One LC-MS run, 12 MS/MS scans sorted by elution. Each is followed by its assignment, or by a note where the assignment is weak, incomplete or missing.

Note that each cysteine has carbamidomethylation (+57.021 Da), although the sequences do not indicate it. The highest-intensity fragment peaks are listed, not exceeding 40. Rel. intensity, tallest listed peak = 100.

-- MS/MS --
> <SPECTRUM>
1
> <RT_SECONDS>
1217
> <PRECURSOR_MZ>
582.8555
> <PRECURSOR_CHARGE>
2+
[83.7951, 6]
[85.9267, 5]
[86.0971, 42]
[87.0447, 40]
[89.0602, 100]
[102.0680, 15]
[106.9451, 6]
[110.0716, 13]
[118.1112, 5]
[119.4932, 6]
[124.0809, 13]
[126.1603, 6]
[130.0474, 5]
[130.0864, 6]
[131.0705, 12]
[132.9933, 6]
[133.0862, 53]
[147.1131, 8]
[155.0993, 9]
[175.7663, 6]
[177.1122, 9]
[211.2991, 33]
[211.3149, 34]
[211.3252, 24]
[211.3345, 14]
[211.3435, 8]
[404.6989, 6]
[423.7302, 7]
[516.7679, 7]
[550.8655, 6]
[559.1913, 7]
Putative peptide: none found
Measured neutral mass: 1163.696 Da

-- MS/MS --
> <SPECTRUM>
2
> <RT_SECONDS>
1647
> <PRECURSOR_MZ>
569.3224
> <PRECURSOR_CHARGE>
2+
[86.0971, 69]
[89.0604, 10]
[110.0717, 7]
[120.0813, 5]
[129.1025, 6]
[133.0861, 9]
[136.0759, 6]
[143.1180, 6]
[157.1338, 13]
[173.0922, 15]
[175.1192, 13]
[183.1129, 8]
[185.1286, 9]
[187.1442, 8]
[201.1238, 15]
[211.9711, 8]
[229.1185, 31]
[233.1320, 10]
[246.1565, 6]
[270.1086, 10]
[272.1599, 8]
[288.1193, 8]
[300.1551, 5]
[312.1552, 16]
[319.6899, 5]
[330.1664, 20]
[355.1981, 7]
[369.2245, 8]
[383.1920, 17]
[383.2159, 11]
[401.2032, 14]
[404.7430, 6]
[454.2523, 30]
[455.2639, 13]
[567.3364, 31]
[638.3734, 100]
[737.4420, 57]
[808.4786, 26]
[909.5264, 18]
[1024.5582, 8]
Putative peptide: TLQEHVLAAR (very low); or LDDALIKGHR (very low)
Another sequence also explains some of the peaks.
Measured neutral mass: 1136.630 Da
Peak labels for the first candidate:
86.10	Imm-L/I
110.07	Imm-H
175.12	y1
187.14	a2
246.16	y2

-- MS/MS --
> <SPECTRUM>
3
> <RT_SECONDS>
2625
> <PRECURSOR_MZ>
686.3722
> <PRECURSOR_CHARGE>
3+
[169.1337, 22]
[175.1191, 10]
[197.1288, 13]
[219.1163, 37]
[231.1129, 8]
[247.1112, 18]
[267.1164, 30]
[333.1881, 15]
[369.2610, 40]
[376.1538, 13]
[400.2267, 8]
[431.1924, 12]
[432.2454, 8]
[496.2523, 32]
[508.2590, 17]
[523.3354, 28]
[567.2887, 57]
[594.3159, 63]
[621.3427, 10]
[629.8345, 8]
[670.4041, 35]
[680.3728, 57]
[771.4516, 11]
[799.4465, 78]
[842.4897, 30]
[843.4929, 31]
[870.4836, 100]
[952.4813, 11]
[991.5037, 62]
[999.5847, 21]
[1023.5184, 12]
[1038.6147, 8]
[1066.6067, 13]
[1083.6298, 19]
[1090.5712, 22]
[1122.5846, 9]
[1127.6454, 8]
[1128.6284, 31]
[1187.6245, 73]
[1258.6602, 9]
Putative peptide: not identified
Measured neutral mass: 2056.095 Da

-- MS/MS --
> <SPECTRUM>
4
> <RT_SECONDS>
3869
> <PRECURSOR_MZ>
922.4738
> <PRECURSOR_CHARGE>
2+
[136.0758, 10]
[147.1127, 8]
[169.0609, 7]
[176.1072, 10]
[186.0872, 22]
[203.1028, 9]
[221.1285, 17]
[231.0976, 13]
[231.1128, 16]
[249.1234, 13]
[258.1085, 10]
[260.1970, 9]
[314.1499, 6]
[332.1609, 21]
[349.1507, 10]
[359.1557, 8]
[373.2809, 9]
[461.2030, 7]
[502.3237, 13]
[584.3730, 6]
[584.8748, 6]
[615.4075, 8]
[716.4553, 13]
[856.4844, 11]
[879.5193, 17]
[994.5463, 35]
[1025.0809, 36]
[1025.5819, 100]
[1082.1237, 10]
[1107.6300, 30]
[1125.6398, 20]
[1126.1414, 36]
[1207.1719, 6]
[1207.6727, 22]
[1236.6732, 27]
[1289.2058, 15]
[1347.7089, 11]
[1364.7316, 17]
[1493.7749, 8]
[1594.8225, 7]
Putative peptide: no reliable match
Measured neutral mass: 1842.933 Da

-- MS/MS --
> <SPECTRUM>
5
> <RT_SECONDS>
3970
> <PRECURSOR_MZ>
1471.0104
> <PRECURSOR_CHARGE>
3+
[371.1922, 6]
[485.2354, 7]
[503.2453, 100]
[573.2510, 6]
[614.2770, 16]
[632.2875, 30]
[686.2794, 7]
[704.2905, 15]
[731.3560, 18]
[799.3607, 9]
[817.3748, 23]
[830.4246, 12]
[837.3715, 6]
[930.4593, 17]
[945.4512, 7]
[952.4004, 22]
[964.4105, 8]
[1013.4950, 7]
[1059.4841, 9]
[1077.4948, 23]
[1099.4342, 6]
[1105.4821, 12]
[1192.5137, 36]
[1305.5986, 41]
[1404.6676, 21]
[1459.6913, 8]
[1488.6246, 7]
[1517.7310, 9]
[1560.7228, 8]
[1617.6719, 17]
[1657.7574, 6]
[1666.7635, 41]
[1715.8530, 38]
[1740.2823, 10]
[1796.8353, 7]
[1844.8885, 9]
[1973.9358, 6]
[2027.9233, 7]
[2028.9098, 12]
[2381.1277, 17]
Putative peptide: GIEASDMLLM(+15.99)P(+15.99)DPNTANVDPFYEEPTLVLTCDVVEPSDGK (very low); or GIEASDMLLM(+15.99)PDP(+15.99)NTANVDPFYEEPTLVLTCDVVEPSDGK (very low); or GIEASDMLLM(+15.99)PDPNTANVDPFYEEP(+15.99)TLVLTCDVVEPSDGK (very low); or GIEASDMLLM(+15.99)PDPNTANVDP(+15.99)FYEEPTLVLTCDVVEPSDGK (very low)
Localization is not certain.
Protein match: Glutamine synthetase (BJN34_11900, A0A1U9UPR5); Measured neutral mass: 4410.009 Da
Peak labels for the first candidate:
371.19	b4
485.24	y5-H2O
503.25	y5
573.25	b6
614.28	y6-H2O
632.29	y6
686.28	b7-H2O
704.29	b7
731.36	y7
799.36	b8-H2O
817.37	b8
830.42	y8
930.46	b9
945.45	y9
1013.50	b10-CH4SO
1059.48	b10-H2O
1077.49	b10
1105.48	y10

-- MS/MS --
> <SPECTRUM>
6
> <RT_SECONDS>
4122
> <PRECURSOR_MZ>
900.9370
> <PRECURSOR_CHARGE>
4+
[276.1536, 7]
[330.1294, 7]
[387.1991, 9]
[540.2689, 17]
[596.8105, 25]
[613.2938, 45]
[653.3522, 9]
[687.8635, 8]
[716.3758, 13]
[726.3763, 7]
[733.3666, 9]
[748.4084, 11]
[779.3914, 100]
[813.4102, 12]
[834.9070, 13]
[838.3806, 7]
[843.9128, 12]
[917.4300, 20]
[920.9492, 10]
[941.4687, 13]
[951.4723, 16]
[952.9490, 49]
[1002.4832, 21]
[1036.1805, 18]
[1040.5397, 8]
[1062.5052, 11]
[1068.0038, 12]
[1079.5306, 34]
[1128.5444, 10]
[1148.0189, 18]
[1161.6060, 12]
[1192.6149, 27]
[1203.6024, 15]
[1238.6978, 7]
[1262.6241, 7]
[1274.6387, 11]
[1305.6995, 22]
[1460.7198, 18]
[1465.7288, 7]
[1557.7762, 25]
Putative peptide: no reliable match
Measured neutral mass: 3599.719 Da

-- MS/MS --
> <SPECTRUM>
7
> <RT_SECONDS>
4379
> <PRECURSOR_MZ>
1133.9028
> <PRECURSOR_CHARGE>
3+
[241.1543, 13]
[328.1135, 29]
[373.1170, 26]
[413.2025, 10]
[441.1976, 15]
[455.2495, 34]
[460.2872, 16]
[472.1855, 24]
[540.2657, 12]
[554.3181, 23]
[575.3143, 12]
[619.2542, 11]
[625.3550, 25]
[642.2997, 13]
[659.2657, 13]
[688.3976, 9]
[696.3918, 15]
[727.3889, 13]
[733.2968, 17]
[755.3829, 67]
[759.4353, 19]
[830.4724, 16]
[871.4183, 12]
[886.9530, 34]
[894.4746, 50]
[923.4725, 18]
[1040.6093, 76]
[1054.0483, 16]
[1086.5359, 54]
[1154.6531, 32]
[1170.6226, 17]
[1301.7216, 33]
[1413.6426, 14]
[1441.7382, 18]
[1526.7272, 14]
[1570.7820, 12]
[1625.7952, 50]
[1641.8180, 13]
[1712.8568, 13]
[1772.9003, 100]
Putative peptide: unidentified
Measured neutral mass: 3398.687 Da

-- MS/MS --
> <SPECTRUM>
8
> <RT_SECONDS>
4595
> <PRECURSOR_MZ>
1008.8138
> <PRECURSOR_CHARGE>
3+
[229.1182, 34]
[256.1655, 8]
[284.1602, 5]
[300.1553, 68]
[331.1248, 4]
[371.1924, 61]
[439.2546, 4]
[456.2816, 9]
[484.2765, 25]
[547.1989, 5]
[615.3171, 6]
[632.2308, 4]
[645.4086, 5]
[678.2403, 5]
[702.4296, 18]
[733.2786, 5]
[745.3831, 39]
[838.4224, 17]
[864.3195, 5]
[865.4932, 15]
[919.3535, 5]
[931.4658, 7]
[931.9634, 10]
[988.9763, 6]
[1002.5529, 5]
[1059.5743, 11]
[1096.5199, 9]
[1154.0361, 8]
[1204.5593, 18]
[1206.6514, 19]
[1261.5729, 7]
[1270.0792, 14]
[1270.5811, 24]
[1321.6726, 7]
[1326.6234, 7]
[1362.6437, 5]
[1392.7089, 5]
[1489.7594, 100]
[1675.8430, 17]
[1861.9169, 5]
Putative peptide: no peptide assigned
Measured neutral mass: 3023.420 Da

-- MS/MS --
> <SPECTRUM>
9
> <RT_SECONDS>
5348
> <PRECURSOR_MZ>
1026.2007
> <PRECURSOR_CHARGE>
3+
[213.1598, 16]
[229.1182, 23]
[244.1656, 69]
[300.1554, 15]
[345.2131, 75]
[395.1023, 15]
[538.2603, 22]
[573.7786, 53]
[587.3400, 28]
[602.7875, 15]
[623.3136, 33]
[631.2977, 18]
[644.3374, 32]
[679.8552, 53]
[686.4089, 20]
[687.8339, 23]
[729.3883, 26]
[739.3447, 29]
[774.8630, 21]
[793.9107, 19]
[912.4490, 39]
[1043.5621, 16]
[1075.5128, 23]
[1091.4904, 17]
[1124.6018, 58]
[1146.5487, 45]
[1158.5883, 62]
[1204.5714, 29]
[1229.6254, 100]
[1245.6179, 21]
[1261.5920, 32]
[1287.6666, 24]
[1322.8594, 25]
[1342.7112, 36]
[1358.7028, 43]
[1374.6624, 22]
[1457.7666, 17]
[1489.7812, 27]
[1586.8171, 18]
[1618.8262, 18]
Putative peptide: no peptide assigned
Measured neutral mass: 3075.580 Da

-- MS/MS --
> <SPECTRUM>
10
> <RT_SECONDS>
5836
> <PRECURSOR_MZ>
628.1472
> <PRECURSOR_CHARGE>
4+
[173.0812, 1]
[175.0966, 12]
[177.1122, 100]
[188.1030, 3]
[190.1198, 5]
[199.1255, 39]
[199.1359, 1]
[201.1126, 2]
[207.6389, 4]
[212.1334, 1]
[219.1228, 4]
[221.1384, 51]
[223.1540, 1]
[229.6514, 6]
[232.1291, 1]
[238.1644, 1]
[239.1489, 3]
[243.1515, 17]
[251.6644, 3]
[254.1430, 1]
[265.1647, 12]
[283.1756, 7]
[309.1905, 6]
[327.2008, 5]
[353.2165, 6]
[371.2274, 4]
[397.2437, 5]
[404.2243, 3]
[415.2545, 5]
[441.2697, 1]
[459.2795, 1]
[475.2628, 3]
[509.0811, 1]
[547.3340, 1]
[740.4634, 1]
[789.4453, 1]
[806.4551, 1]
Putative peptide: no confident match
Measured neutral mass: 2508.560 Da

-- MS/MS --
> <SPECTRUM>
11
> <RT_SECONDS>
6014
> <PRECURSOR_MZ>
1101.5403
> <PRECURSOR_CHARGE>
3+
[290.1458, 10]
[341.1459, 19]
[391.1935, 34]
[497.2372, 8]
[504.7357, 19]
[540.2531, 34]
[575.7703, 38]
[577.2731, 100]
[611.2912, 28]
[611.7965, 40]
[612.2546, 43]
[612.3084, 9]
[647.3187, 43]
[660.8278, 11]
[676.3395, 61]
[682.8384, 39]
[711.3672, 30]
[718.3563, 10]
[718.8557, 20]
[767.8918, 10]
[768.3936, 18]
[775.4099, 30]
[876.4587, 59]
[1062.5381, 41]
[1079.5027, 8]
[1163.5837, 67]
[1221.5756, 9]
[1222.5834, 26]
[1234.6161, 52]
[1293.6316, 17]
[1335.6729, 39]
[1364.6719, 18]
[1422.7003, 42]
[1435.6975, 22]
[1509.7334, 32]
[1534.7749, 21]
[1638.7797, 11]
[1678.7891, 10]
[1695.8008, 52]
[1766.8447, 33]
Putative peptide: no confident match
Measured neutral mass: 3301.599 Da

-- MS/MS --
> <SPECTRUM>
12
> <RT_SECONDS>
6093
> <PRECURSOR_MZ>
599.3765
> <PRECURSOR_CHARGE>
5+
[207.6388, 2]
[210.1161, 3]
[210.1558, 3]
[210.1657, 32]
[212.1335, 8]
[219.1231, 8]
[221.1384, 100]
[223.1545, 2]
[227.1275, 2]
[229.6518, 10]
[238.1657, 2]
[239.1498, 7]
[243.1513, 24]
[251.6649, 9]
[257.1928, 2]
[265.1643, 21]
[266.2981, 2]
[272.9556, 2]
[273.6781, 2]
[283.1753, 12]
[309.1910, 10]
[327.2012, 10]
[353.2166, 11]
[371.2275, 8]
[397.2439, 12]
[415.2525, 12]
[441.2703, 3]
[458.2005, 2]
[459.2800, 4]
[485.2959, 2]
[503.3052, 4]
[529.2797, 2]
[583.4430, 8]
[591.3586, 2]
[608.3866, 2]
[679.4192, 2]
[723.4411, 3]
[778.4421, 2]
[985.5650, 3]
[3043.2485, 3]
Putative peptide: no confident match
Measured neutral mass: 2991.846 Da

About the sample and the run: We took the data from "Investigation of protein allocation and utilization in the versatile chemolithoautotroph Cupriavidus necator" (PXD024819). Sample species: Cupriavidus necator H16. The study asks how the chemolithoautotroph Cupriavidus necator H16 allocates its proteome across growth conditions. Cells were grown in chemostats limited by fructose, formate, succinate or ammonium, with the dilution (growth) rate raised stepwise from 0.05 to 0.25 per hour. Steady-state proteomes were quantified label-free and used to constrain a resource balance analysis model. Experimental condition: strain: H16 (DSM 428); genome: GCA_000009285.2; material: whole cells; setting: chemostat steady state; medium: minimal medium, ammonium limitation (fructose carbon source); dilution rate: 0.25 per hour. The enzyme used for digestion was trypsin. Mass spectrometer: Q Exactive HF. Fragmentation method: HCD.